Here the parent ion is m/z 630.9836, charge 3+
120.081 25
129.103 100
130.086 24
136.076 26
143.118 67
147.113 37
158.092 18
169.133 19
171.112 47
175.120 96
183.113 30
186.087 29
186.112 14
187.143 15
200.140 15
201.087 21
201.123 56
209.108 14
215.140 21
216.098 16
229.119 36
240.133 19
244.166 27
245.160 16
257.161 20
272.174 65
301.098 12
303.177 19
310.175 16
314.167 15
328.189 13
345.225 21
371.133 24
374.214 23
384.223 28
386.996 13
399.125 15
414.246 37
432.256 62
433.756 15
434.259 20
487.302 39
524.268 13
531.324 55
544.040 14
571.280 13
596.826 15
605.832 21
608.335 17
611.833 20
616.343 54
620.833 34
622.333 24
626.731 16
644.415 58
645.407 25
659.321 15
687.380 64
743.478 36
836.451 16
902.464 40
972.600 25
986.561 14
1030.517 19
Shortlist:
1) AVGQVSM[+15.9949]TAQSQAELAQR (prob. 99%)
PTMs: oxidation on M7; Elemental formula: C76H131N25O29S; Matched intensity: 29%; Bond coverage: 9 of 17; Residues the ladder does not order: A1-V2, G3-A9, S11-Q12
Assignments: 175.120 [y1+], 303.177 [y2+], 374.214 [y3+], 487.302 [y4+], 616.343 [y5+], 687.380 [y6+], 902.464 [y8+], 1030.517 [y9+], 171.112 [b2+], 158.092 [y1-NH3+], 143.118 [a2+], 200.140 [a3+], 384.223 [int(VGQV)]

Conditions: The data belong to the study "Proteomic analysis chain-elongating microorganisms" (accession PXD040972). The sample: organism: Clostridium kluyveri-dominated enrichment culture; material: cell pellet; medium: mineral medium. Peptides were produced with trypsin as the protease. Fragmentation: HCD; instrument: Q Exactive.